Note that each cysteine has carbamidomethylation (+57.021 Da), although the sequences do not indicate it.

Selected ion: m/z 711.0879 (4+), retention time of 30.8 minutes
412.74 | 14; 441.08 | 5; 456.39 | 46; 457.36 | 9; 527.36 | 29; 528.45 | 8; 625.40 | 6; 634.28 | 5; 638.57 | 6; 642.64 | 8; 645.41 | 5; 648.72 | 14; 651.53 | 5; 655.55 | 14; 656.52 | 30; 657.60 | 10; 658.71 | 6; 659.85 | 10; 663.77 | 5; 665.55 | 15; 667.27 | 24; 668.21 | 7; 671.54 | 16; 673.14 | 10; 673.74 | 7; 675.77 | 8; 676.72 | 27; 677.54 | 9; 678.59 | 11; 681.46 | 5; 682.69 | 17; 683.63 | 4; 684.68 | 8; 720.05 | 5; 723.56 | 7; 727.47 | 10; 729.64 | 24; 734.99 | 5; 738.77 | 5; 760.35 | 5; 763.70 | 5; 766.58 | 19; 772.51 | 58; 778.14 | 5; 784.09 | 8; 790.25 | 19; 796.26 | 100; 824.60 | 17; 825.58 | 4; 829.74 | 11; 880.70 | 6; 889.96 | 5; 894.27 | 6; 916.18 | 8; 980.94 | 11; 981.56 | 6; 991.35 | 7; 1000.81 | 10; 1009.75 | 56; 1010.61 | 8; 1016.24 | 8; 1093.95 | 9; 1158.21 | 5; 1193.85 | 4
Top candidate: GGGPSPTSGAPSPSHHSSSGGSSGPAQ[Deamidated]APALR - medium, 80%
Measured neutral mass: 2840.322 Da
Annotation: {"y4": 456.39, "y5": 527.36, "y6": 656.52, "y7": 727.47, "y8": 824.60, "y8 2+": 412.74, "y27 3+": 829.74, "b21 2+": 894.27, "b23 2+": 980.94, "b24 2+": 1009.75, "b26 2+": 1093.95, "b26 3+": 729.64, "b27 2+": 1158.21, "b27 3+": 772.51, "b28 2+": 1193.85, "b28 3+": 796.26, "b24-H2O 2+": 1000.81, "y4 isotope": 457.36, "y6 isotope": 657.60, "y8 isotope": 825.58}

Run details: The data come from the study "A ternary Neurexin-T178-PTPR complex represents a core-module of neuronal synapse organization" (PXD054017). Species listed for the study: Mus musculus and Rattus norvegicus. The sample: material: brain membrane fraction; treatment: affinity purification with anti-CAC1E; method: Orbitrap Elite, CID top10. The protease used was trypsin. Dissociation method: CID. MS2 resolution: low (0.5 m/z tolerance).